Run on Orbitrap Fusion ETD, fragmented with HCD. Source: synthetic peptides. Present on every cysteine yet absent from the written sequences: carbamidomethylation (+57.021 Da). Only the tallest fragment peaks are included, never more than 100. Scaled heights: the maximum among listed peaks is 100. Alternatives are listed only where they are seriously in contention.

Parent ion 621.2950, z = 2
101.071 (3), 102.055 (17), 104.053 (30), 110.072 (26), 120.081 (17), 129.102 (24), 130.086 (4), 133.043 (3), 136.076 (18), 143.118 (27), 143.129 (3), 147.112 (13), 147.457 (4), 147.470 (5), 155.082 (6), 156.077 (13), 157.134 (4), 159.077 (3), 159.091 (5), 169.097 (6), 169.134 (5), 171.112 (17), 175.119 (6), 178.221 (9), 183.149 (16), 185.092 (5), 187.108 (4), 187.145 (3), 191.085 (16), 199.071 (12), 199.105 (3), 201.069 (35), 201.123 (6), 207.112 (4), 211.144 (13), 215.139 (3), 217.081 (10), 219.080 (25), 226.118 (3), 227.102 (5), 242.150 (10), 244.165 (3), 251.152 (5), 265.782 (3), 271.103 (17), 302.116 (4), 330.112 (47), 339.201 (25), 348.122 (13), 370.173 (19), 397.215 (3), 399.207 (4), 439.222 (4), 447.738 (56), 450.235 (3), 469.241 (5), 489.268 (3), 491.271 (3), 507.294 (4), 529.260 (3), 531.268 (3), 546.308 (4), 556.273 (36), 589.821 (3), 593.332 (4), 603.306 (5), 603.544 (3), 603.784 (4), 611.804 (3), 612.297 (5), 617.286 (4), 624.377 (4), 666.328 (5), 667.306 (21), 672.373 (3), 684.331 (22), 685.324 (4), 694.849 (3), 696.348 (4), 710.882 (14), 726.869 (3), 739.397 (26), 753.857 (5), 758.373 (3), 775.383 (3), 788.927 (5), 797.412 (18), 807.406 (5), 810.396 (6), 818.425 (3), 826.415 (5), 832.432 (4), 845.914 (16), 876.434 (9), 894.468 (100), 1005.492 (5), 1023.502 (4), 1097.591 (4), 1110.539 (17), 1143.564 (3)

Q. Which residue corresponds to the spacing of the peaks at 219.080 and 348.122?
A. That is a gap of 129.042, so it matches glutamate (E) (residue mass 129.043).

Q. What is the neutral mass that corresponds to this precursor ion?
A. (m/z − 1.00728) × 2 = 1240.575 Da.

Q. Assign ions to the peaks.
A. 156.077 y(1); 271.103 y(2); 370.173 y(3); 469.241 y(4); 556.273 y(5); 684.331 y(6); 797.412 y(7); 399.207 y(7)^2; 894.468 y(8); 447.738 y(8)^2; 1023.502 y(9); 1110.539 y(10); 219.080 b(2); 348.122 b(3); 667.306 y(6)-NH3; 439.222 y(8)-NH3^2; 1005.492 y(9)-H2O; 201.069 b(2)-H2O; 330.112 b(3)-H2O; 191.085 a(2); 169.097 internal SV-H2O; 183.149 internal PL-CO; 187.108 internal SV; 199.071 internal SE-H2O; 199.105 internal EP-CO; 211.144 internal PL; 217.081 internal SE; 227.102 internal EP; 242.150 internal LQ; 339.201 internal PLQ; 624.377 internal PLQSVV; 101.071 immonium Q; 102.055 immonium E; 104.053 immonium M; 110.072 immonium H; 685.324 y(6)+i

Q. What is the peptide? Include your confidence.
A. MSEPLQSVVDH (0.99)